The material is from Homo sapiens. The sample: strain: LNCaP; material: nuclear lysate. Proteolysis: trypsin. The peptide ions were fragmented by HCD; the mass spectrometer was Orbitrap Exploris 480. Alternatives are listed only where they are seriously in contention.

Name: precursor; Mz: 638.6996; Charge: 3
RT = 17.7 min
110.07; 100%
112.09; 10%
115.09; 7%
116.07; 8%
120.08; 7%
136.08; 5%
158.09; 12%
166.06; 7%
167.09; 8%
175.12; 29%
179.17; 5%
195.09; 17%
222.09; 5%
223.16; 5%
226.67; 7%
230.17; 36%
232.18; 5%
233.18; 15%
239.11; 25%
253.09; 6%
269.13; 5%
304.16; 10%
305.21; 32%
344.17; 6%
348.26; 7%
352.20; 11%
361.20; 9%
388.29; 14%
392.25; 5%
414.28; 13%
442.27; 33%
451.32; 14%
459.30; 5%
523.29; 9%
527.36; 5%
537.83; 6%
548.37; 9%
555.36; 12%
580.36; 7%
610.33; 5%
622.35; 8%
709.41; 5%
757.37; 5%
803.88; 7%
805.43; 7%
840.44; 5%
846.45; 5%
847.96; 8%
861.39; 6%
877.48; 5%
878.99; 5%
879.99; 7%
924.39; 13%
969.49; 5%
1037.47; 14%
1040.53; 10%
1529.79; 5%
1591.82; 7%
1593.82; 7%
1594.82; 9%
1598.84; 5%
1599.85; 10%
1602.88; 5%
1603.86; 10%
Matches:
- [TMTpro]-HK[TMTpro]AEMEEK[TMTpro]	99%
Theoretical neutral mass: 1913.0862 Da | Error: -4.8 ppm | Explained intensity: 32% | Bond coverage: 7 of 7 | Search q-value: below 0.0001 | Stretches of unproven order: none
Ions assigned: 110.07 is imm. H; 305.21 is whole tag; 414.28 is a1; 442.27 is b1; 451.32 is y1; 537.83 is b4^2; 580.36 is y2; 709.41 is y3; 840.44 is y4; 969.49 is y5; 1040.53 is y6